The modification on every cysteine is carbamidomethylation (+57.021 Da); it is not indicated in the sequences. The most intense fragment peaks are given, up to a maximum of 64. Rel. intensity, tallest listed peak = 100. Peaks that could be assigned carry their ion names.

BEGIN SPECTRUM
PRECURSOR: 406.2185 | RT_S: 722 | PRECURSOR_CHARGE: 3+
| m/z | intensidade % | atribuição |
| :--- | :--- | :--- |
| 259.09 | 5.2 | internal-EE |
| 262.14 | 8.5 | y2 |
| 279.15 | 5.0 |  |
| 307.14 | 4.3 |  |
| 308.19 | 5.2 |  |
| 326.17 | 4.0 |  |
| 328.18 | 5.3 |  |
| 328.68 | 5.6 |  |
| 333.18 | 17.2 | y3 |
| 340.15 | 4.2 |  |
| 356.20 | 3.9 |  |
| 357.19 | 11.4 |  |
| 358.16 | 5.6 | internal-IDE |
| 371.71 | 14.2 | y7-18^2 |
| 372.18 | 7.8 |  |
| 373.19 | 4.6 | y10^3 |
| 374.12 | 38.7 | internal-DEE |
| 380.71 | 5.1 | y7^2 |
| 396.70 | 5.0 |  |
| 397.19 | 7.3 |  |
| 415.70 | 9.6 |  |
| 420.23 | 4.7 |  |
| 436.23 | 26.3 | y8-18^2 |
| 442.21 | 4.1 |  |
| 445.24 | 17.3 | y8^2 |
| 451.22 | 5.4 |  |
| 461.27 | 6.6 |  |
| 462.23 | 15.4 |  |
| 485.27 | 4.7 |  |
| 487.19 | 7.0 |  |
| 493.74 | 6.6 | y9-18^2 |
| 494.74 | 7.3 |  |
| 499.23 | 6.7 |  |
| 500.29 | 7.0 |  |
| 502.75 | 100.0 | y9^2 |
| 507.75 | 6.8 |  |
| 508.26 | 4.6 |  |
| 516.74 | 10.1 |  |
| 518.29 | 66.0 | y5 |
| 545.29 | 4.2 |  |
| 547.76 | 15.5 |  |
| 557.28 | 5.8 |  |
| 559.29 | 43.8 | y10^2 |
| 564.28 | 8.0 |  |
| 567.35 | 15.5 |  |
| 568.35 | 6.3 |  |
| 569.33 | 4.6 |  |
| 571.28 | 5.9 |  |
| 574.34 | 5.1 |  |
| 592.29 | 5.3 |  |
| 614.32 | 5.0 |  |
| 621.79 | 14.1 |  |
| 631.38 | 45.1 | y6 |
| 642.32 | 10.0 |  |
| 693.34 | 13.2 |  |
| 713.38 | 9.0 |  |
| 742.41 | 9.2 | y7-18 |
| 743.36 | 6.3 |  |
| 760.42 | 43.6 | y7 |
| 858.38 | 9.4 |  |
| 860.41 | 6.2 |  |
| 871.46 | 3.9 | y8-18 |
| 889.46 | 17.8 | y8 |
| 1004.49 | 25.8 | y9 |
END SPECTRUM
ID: VIDEEIGKADK - firm
Formula: C52H89N13O20; Calculated mass: 1215.6347 Da; Explained intensity: 61%; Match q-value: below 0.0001; Protein: DSBA-like thioredoxin domain protein (MXAN_3206, Q1D7G6); Residues: 323-333

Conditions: The sample under study is from Myxococcus xanthus DK 1622. Conditions of this sample: strain: DK1622 background; material: cells. Enzyme: trypsin. Fragmentation was carried out by HCD, with Orbitrap Exploris 480 as the instrument.